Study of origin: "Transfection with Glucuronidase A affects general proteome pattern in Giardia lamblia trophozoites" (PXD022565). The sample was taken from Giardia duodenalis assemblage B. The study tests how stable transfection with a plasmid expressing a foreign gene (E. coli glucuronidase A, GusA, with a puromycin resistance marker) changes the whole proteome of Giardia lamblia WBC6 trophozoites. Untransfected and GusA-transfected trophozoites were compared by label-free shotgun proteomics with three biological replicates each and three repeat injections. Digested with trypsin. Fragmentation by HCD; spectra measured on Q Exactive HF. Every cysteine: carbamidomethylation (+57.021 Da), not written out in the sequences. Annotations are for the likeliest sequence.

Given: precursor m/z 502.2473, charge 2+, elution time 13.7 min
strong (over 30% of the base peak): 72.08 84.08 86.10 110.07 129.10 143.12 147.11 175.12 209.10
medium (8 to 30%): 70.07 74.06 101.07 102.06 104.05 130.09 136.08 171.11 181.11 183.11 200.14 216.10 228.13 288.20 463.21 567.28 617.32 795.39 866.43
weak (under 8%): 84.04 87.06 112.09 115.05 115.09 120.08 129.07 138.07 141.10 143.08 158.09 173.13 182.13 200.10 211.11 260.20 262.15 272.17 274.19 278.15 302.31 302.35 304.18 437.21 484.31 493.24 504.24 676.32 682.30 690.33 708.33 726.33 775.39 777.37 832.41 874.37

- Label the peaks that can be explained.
  m/z 147.11: y1
m/z 278.15: y2
m/z 567.28: y5
m/z 682.30: y6
m/z 795.39: y7
m/z 866.43: y8
m/z 209.10: b2
m/z 437.21: b4
m/z 726.33: b7
m/z 129.10: y1-18
m/z 130.09: y1-17
m/z 777.37: y7-18
m/z 304.18: b3-18
m/z 708.33: b7-18
m/z 181.11: a2
m/z 493.24: parent-18^2+
m/z 74.06: T immonium
m/z 84.08: K-17 immonium
m/z 86.10: L/I immonium
m/z 104.05: M immonium
m/z 110.07: H immonium

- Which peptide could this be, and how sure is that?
  * HAIDTSTMK | 99%

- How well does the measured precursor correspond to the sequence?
  The m/z should be 502.2475 in theory, so the error is -0.4 ppm.

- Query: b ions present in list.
  b2, b4 and b7.

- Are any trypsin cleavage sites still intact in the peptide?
  No missed cleavages.